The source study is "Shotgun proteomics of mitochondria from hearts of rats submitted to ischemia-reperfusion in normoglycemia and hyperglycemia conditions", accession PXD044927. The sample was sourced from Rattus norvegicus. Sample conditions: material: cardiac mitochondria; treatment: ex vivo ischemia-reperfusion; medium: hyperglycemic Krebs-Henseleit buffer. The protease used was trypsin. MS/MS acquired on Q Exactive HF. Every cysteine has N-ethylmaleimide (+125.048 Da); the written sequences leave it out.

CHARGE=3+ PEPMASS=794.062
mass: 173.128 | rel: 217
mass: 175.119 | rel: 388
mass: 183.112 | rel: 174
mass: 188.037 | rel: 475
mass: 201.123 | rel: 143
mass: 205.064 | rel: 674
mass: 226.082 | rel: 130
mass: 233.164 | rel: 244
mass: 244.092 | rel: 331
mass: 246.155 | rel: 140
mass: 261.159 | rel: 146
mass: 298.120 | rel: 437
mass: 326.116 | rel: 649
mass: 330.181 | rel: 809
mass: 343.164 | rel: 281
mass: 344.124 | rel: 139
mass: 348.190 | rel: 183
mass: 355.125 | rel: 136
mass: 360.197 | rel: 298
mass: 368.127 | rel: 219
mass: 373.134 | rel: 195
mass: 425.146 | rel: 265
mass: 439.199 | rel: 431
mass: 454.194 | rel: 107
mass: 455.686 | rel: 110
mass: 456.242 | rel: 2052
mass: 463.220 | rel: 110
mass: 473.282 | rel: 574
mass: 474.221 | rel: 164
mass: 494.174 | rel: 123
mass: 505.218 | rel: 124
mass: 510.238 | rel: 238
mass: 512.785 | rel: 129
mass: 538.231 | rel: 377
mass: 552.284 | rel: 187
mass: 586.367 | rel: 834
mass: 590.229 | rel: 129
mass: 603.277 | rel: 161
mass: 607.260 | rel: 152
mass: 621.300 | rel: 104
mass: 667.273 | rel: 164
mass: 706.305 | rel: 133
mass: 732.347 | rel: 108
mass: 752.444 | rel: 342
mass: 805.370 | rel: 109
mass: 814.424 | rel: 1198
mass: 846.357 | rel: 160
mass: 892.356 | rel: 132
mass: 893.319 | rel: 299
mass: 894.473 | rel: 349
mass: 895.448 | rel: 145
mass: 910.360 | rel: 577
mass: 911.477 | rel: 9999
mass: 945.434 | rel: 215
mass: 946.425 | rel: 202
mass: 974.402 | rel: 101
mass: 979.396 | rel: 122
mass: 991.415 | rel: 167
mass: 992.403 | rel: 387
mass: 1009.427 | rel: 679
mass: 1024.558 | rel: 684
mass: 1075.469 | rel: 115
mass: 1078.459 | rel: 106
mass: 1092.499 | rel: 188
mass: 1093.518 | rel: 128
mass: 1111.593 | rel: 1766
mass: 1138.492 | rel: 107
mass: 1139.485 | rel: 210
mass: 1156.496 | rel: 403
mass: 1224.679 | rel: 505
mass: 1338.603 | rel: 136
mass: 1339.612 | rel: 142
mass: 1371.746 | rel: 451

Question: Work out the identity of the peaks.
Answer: 175.119 = y1 +R; 246.155 = y2 +A; 360.197 = y3 +N; 473.282 = y4 +L; 586.367 = y5 +I; 814.424 = y6 +C; 911.477 = y7 +P; 456.242 = y7²⁺; 1024.558 = y8 +L; 512.785 = y8²⁺; 1111.593 = y9 +S; 1224.679 = y10 +L; 1371.746 = y11 +F; 205.064 = b2 +GM[Oxidation]; 368.127 = b3 +Y; 425.146 = b4 +G; 538.231 = b5 +I; 667.273 = b6 +E; 910.360 = b8 +NE; 1009.427 = b9 +V; 1156.496 = b10 +F; 603.277 = b6-CH4SO; 846.357 = b8-CH4SO; 892.356 = b8-H2O; 945.434 = b9-CH4SO; 991.415 = b9-H2O; 992.403 = b9-NH3; 1092.499 = b10-CH4SO; 1138.492 = b10-H2O; 1338.603 = b12-H2O; 510.238 = a5; 173.128 = internal LS-CO; 183.112 = internal LS-H2O; 201.123 = internal LS; 226.082 = internal EN-H2O; 233.164 = internal FL-CO; 244.092 = internal EN; 261.159 = internal FL; 298.120 = internal PC-CO; 326.116 = internal PC; 330.181 = internal FLS-H2O; 348.190 = internal FLS; 355.125 = internal ENE-H2O; 373.134 = internal ENE; 439.199 = internal LPC; 463.220 = internal YGIE; 552.284 = internal LPCI; 1339.612 = b12-H2O+i

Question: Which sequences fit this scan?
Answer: GM[Oxidation]YGIENEVFLSLPCILNAR (prob. 0.99)